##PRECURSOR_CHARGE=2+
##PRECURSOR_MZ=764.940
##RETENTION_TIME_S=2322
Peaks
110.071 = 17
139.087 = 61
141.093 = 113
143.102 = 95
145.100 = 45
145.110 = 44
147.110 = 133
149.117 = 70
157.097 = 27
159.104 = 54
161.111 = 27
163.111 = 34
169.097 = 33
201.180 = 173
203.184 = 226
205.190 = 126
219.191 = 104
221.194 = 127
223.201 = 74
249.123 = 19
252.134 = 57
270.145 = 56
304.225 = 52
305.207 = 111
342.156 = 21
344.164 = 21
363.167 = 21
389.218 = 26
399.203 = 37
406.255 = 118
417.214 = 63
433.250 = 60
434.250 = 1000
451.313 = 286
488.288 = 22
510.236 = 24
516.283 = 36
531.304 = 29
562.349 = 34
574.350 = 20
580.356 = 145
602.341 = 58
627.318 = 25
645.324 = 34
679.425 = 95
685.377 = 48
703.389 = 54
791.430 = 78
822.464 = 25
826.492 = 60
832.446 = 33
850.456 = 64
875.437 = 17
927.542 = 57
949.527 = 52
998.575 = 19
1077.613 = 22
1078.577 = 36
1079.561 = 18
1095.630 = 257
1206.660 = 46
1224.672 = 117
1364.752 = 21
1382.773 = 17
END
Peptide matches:
1. (itraq8)-EPATFVEK(itraq8) (99%)
Modified residues: an iTRAQ 8-plex tag on the N-terminus and an iTRAQ 8-plex tag on K8
Molecular formula: C56[13C]14H113N15[15N]2O20
Calculated monoisotopic mass: 1527.8758 Da
Bonds covered: 7 of 7
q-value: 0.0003
Residues whose order the peaks leave open: none
Fragment ions: 169.097 [internal PA], 249.123 [internal TF], 252.134 [internal PAT-18], 270.145 [internal PAT], 406.255 [a1], 417.214 [internal PATF], 434.250 [b1], 451.313 [y1], 531.304 [b2], 562.349 [y2-18], 574.350 [a3], 580.356 [y2], 602.341 [b3], 645.324 [internal PATFVE], 679.425 [y3], 685.377 [b4-18], 703.389 [b4], 822.464 [a5], 826.492 [y4], 832.446 [b5-18], 850.456 [b5], 927.542 [y5], 949.527 [b6], 998.575 [y6], 1077.613 [y7-18], 1095.630 [y7]

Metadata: The sample was taken from Sus scrofa domesticus. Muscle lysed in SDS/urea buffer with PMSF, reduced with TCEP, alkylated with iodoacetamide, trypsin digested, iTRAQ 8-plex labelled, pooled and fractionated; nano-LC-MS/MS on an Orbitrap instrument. Sample details: run type: fraction series; strain: Duroc x Landrace x Large White crossbred; material: longissimus dorsi skeletal muscle; multiplexed diets: control (1.31% lysine), lysine deficiency (0.83% lysine), lysine rescue, pooled reference; fraction: 8. The proteins had been digested by trypsin. The mass spectrometer used was Orbitrap Fusion, with HCD as the fragmentation method.